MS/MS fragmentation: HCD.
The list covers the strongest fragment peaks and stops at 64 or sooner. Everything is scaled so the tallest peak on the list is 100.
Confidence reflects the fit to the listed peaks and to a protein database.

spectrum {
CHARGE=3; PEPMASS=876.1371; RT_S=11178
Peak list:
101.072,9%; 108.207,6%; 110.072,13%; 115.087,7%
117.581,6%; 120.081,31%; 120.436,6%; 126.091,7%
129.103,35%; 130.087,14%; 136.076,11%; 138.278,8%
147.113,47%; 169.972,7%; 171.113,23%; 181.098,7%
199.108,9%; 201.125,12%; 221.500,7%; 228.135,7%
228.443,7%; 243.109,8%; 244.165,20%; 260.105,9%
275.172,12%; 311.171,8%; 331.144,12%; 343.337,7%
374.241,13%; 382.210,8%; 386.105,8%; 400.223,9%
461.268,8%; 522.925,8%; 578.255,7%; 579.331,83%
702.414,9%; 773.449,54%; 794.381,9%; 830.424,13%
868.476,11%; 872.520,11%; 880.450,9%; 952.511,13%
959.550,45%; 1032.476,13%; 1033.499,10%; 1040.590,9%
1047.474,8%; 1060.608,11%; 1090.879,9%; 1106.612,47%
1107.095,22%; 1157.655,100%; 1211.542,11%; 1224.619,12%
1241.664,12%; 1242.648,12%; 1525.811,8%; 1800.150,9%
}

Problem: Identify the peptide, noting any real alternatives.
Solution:
#1 ASLGALQNLTAGSGPMPTSVAQTVVQK, probability 99%

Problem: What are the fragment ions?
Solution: imm(Q) (101.072) | y1-H2O (129.103) | y1-NH3 (130.087) | y1 (147.113) | LG internal (171.113) | PT-H2O internal (181.098) | PT internal (199.108) | SL internal (201.125) | NL internal (228.135) | QN internal (243.109) | a3 (244.165) | y2 (275.172) | b4-H2O (311.171) | y3 (374.241) | b5-H2O (382.210) | b5 (400.223) | y11++ (579.331) | y6 (702.414) | y7 (773.449) | b9 (868.476) | y8 (872.520) | b10-NH3 (952.511) | y9 (959.550) | b11 (1040.590) | y10 (1060.608) | y11 (1157.655) | b14-NH3 (1224.619) | b14 (1241.664)

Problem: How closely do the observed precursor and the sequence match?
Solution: Theoretical m/z 876.1338; mass error +3.8 ppm.